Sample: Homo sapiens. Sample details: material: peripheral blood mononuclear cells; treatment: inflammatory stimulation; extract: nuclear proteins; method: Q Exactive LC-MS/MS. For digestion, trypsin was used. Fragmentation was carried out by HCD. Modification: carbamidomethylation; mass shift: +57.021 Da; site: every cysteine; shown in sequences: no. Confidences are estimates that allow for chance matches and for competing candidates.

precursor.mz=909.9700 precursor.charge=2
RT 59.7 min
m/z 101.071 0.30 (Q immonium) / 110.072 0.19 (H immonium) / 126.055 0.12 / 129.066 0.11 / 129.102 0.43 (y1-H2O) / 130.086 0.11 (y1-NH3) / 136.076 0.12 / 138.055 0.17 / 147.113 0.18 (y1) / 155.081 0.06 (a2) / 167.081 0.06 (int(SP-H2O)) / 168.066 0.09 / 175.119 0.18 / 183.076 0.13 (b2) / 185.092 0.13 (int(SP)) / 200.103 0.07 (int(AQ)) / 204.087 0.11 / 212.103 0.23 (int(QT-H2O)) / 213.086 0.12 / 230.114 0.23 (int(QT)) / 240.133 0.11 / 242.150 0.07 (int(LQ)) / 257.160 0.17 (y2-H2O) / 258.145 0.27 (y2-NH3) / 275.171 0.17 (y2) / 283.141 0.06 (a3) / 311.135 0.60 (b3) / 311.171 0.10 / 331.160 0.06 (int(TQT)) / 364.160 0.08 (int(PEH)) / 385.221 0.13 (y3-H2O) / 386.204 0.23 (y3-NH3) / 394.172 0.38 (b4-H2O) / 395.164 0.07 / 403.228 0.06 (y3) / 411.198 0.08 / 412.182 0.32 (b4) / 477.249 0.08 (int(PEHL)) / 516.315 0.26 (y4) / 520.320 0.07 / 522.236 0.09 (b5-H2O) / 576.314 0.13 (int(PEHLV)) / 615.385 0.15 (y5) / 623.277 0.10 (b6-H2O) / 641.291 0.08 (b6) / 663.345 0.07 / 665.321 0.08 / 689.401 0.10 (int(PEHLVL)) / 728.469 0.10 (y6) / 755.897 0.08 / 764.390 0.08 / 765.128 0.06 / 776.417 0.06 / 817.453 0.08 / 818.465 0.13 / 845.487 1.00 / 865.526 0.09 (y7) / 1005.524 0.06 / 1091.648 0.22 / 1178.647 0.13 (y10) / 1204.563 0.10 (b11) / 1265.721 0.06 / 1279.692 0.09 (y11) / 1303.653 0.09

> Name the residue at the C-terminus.
K (lysine).

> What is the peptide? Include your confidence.
1. [Gln->pyro-Glu]-QAQTQTSPEHLVLQQK (secure)

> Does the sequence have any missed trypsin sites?
Zero missed sites.